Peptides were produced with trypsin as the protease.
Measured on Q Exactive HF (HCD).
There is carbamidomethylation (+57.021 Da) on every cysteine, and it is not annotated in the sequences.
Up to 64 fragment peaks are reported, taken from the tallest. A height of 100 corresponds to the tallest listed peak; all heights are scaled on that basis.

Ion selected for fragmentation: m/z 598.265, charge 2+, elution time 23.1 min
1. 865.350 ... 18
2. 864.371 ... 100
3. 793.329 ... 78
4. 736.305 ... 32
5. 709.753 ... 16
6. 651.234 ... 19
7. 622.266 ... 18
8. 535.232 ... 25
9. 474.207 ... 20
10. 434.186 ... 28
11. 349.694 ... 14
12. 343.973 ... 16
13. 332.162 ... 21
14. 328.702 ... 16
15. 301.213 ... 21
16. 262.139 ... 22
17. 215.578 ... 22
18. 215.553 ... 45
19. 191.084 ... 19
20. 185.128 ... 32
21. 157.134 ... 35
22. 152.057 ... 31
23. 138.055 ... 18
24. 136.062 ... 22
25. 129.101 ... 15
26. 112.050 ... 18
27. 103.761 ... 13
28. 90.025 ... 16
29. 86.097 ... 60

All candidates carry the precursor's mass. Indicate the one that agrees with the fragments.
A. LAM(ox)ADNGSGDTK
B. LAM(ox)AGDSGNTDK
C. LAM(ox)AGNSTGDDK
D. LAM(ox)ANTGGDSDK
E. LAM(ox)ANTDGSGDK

Best fit: C
Matching b and y ions: 4 for A, 6 for B, 9 for C, 5 for D and 5 for E.

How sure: 99%
Ions assigned: 86.097 immonium L/I, 129.101 y1-H2O, 157.134 a2, 185.128 b2, 262.139 y2, 332.162 b3, 434.186 y4, 535.232 y5, 622.266 y6, 736.305 y7, 793.329 y8, 864.371 y9